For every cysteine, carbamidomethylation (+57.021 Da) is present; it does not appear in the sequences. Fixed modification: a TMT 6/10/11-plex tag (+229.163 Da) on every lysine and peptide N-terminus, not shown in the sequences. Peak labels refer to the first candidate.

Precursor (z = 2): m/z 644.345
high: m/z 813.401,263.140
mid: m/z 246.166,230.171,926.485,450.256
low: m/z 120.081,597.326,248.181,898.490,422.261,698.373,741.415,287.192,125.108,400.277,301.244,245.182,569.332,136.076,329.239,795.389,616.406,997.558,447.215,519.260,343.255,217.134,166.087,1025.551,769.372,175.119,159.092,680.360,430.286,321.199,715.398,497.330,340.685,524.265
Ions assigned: 813.401: b5, 263.140: y2, 230.171: cleaved tag, 926.485: b6, 450.256: b2, 120.081: imm. F, 597.326: b3, 898.490: a6, 422.261: a2, 698.373: b4, 287.192: b1, 569.332: a3, 136.076: imm. Y, 795.389: b5-H2O, 997.558: a7, 166.087: y1, 1025.551: b7, 680.360: b4-H2O
Putative peptide: GYFTDLVPF
ID confidence: 99%
Modifications: only the fixed ones
Calculated mass: 1286.6750 Da
Bonds covered: 8 of 8
Peptide ends: one end was not made by the enzyme
Residues the ladder does not order: none

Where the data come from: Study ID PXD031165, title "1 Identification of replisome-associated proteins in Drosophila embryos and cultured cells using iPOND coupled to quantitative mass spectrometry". The sample is from Drosophila melanogaster. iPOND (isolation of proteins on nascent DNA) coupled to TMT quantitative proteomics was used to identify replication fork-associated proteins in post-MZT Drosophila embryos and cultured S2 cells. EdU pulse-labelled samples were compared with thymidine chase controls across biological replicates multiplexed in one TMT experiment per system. The sample: extract: iPOND streptavidin pull-down of EdU-labelled nascent chromatin; multiplexed conditions: EdU pulse and thymidine chase replicates. Peptides were produced with trypsin as the protease. Method used for fragmentation: HCD.